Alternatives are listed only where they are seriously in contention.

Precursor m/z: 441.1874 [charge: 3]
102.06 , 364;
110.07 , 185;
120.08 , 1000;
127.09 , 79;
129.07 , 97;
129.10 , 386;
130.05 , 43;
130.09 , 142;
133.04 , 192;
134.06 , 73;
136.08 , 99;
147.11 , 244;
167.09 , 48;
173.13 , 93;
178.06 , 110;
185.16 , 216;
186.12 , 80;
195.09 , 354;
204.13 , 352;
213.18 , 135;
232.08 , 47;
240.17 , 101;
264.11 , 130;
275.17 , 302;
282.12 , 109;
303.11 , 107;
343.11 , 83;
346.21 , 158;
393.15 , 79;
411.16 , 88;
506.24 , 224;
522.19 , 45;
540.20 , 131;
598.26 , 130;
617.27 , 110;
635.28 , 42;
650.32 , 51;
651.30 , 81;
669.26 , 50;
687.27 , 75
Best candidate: GHSEEFEC(cam)AAGK [99%]
Mods: carbamidomethylation on C8
Calculated mass: 1320.5405 Da
Error: -0.1 ppm
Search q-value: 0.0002
Protein match: Uncharacterized protein (DPMN_031324, A0A9D4RH80)
Position in protein: 956-967
Protein's organism: Dreissena polymorpha
Observed mass: 1320.540 Da
Fragment ions: 120.08 Imm-F | 129.10 y1-H2O | 102.06 Imm-E | 195.09 b2 | 204.13 y2 | 275.17 y3 | 147.11 y1 | 506.24 y5 | 133.04 Imm-C(cam) | 110.07 Imm-H | 346.21 y4 | 130.09 y1-NH3 | 540.20 b5 | 264.11 b3-H2O | 617.27 y6-H2O | 282.12 b3 | 303.11 internal-C(cam)AA | 129.07 internal-AG | 411.16 b4 | 186.12 y2-H2O | 393.15 b4-H2O | 687.27 b6 | 669.26 b6-H2O | 167.09 a2 | 232.08 internal-C(cam)A | 522.19 b5-H2O | 635.28 y6

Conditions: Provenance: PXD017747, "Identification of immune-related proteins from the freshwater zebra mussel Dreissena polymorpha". Origin (species): Dreissena polymorpha. Cleavage enzyme: trypsin. Analysis was carried out on Q Exactive HF.